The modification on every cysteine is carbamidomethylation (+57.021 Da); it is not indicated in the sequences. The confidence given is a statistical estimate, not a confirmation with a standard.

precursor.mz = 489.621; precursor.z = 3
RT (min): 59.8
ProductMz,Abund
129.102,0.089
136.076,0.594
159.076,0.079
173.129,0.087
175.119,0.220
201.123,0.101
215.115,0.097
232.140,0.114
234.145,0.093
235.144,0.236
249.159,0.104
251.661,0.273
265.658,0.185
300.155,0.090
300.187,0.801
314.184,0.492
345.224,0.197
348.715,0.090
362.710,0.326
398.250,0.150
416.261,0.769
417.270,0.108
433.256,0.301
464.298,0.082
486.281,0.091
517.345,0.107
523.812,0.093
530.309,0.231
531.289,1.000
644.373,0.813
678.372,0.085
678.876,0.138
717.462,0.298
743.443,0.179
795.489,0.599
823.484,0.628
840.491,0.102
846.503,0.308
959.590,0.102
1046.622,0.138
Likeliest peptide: LYRPPPVLDALGR
Confidence in the match: high
Runners-up: none close
Modified residues: none
Elemental formula: C68H111N19O17
Intensity explained: 68%
Bonds covered: 10 of 12
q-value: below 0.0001
Species: Mus musculus
Measured neutral mass: 1465.841 Da
Order not fixed by the main ion series: L1-R3
Peak labels:
y5+: 531.289
y6+: 644.373
y4+: 416.261
b7+: 823.484
a7+: 795.489
immonium Y: 136.076
b5++: 314.184
b6++: 362.710
b3+: 433.256
b4+: 530.309
y1+: 175.119
y3+: 345.224
b4++: 265.658
y7+: 743.443
y4-H2O+: 398.250
y2+: 232.140
a2+: 249.159
y8+: 840.491
y2-NH3+: 215.115
int LDA: 300.155

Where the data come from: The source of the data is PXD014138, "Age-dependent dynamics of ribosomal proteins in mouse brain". Organism of origin: Mus musculus. Experimental condition: strain: CD-1 IGS. The protein sample was treated with trypsin for digestion. For these measurements the instrument was Orbitrap Fusion.